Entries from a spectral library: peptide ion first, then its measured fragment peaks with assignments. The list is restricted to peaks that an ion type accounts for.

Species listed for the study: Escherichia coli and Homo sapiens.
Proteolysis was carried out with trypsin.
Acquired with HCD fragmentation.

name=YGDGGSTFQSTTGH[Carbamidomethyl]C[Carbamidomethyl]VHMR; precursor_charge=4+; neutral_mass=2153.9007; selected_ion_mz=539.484
101.07,"0.159" <immonium Q>
110.07,"0.245" <immonium H>
120.08,"1.000" <immonium F>
136.08,"0.526" <immonium Y>
158.09,"0.052" <y(1)-NH3>
171.08,"0.114" <internal ST-H2O>
175.12,"0.269" <y(1)>
189.09,"0.057" <internal ST>
193.10,"0.069" <a(2)>
230.08,"0.058" <internal GDG>
306.16,"0.066" <y(2)>
443.22,"0.109" <y(3)>
448.70,"0.126" <y(6) 2+>
527.74,"0.124" <y(8) 2+>
578.26,"0.076" <y(9) 2+>
621.78,"0.132" <y(10) 2+>
622.28,"0.169" <y(10) 2+ isotope>
677.29,"0.115" <y(11)-NH3 2+>
677.79,"0.130" <y(11)-NH3 2+ isotope>
702.31,"0.171" <y(5)>
953.41,"0.060" <y(7)>
Posterior probability: 0.90

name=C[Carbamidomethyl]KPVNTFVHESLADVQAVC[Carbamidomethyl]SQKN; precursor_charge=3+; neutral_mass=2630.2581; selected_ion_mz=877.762
101.07,"0.232" <immonium Q>
110.07,"0.417" <immonium H>
120.08,"0.260" <immonium F>
133.04,"0.696" <a(1)>
169.13,"0.289" <internal PV-CO>
197.13,"0.198" <internal PV>
261.16,"0.685" <y(2)>
271.12,"1.000" <b(2)-H2O>
272.11,"0.868" <b(2)-NH3>
289.13,"0.795" <b(2)>
311.17,"0.268" <internal PVN>
372.19,"0.183" <y(3)-NH3>
389.21,"0.206" <y(3)>
476.25,"0.359" <y(4)>
542.28,"0.215" <b(9) 2+>
636.28,"0.537" <y(5)>
641.31,"0.184" <b(11)-H2O 2+>
650.31,"0.237" <b(11) 2+>
735.35,"0.208" <y(6)>
799.89,"0.383" <b(14) 2+>
806.38,"0.193" <y(7)>
849.42,"0.179" <b(15) 2+>
Posterior probability: 0.98